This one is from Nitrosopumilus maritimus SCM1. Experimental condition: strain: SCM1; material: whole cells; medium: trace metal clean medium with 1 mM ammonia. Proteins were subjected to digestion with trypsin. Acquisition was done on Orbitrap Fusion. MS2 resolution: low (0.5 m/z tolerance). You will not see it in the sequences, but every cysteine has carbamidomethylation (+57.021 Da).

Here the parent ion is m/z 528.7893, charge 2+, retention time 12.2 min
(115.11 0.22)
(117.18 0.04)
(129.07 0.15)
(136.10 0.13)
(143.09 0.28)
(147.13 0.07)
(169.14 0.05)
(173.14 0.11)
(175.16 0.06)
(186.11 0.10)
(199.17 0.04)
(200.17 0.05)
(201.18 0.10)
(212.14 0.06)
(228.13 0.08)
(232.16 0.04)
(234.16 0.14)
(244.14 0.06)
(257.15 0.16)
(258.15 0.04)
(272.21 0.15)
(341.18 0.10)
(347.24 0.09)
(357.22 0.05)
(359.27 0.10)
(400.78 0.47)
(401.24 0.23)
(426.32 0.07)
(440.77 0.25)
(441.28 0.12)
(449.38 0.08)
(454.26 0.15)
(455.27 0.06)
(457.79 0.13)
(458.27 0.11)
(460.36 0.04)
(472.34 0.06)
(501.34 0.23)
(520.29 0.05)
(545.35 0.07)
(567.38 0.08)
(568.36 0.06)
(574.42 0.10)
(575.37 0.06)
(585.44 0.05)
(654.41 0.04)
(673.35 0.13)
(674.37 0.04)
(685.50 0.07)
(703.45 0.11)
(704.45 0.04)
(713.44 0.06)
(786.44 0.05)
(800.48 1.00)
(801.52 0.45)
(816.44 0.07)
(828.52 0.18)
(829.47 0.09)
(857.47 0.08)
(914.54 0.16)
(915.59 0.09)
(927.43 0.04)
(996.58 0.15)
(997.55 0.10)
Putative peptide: AANPENIISK
Confidence: high
Monoisotopic mass: 1055.5611 Da | Mass error: +2.8 ppm | Source protein: Hydroxypyruvate reductase (Nmar_1111, A9A4M9) | Position in protein: 28-37 | Organism: Nitrosopumilus maritimus | Precursor neutral mass: 1055.564 Da | Order taken from the database: none
Marked peaks: y7+ 800.48, y7++ 400.78, y7+ isotope 801.52, b2+ 143.09, a2+ 115.11, y8+ 914.54, b3+ 257.15, y1-H2O+ 129.07, y2+ 234.16, y8++ 457.79, y6+ 703.45, y5+ 574.42, y3+ 347.24, y8+ isotope 915.59, y6-H2O+ 685.50, y1+ 147.13, y6+ isotope 704.45, y4+ 460.36